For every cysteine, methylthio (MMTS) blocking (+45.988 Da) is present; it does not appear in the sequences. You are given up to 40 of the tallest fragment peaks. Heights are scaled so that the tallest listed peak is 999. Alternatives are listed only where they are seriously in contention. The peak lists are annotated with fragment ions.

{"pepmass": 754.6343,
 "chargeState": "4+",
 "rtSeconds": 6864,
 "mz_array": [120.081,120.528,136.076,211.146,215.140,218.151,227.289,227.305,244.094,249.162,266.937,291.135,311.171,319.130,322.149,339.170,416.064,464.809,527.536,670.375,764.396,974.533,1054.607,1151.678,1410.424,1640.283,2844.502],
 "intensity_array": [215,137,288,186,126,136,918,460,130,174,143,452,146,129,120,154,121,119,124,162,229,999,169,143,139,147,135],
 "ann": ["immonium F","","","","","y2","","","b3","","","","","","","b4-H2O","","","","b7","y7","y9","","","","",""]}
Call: ADGLVTLTPSQDQEASSEVLPINFDGLAK
Posterior probability: 0.60

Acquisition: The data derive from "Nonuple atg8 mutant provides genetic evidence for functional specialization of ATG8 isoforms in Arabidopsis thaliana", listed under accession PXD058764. Taxonomy: Arabidopsis thaliana. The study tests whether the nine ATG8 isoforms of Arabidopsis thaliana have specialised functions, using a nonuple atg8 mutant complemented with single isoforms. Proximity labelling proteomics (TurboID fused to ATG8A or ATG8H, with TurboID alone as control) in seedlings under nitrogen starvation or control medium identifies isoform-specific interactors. Sample details: strain: Col-0; material: seedlings, 7-day-old; extract: streptavidin pull-down of biotinylated proteins, on-bead trypsin digest. Digestion enzyme: trypsin. Instrument = Orbitrap Exploris 480; fragmentation = HCD.